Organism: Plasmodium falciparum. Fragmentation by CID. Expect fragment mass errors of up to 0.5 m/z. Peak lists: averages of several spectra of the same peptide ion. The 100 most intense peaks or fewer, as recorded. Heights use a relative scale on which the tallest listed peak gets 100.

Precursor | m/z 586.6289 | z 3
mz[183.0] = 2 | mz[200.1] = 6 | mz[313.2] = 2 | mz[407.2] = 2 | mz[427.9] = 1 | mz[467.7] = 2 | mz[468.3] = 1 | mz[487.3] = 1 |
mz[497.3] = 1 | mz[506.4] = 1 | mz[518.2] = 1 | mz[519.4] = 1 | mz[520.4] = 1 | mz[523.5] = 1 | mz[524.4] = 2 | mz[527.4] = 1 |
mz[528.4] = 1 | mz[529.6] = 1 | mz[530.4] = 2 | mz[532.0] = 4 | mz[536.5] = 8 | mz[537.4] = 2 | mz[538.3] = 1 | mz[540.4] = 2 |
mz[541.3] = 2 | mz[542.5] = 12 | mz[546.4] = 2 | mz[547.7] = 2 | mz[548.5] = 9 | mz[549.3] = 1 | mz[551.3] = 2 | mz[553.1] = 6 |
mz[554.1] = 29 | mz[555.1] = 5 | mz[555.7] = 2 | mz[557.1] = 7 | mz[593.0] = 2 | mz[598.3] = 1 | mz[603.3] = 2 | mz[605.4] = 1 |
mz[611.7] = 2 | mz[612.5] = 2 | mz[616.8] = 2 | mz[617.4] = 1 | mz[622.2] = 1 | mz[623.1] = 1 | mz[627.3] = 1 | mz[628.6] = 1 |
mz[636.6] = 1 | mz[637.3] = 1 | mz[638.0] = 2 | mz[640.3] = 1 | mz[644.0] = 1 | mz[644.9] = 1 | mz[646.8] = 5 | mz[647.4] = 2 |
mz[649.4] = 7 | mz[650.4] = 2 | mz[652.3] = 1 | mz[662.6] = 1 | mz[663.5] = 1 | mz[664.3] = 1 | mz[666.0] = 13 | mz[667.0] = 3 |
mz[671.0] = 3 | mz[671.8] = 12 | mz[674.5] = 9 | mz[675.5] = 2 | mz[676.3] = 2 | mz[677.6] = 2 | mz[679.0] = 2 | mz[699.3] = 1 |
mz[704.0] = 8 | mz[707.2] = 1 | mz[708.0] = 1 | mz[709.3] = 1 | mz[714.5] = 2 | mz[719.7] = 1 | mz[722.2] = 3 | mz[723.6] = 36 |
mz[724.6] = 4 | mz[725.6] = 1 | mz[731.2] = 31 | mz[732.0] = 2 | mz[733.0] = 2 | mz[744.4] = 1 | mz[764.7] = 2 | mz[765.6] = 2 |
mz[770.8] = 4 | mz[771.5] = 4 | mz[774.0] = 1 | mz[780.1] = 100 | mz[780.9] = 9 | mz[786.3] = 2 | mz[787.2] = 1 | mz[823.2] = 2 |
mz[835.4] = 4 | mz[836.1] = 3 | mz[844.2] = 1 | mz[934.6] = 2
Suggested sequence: AQIDGIKS[Phospho]SELELFK (prob. 0.50); alternatively AQIDGIKSS[Phospho]ELELFK (prob. 0.45)
The doubt is over which residue is modified.
Fragment matches, taking the likeliest candidate: 183.0 [b2-NH3], 200.1 [b2], 407.2 [y3], 532.0 [y9-H3PO4^2], 536.5 [y4], 537.4 [y4 isotope], 554.1 [prec-H3PO4^3], 616.8 [y11-H3PO4^2], 649.4 [y5], 650.4 [y5 isotope], 666.0 [y11^2], 674.5 [y12-H3PO4^2], 723.6 [y12^2], 731.2 [y13-H3PO4^2], 780.1 [y13^2]